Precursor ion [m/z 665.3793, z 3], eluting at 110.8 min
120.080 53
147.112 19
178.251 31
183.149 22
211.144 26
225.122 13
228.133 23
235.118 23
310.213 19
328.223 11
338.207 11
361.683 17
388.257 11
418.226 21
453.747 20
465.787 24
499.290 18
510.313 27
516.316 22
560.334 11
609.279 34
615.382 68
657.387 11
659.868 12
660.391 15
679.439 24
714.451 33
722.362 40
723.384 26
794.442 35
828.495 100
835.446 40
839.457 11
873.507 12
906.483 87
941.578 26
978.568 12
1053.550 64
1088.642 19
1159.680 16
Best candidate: PHPNYILAFLNVVQQLK
Estimated probability: 99%
Formula: C95H148N24O23; Monoisotopic mass: 1993.1149 Da; Mass error: +0.6 ppm; Explained intensity: 68%; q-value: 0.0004
Identified fragments: y7 828.50, b8 906.48, y5 615.38, b9 1053.55, imm. F 120.08, b7 835.45, b6 722.36, b5 609.28, y6 714.45, y8 941.58, b2 235.12, internal-LN 228.13, y4 516.32, b7++ 418.23, b8++ 453.75, y9 1088.64, y1 147.11, y4-NH3 499.29, b6++ 361.68, y10 1159.68, y3 388.26

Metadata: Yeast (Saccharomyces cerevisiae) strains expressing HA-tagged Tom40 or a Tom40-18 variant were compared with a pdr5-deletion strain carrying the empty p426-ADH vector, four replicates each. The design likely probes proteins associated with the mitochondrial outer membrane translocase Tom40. Recorded for this sample: organism: Saccharomyces cerevisiae. Proteins were subjected to digestion with trypsin. Fragmentation was done with HCD.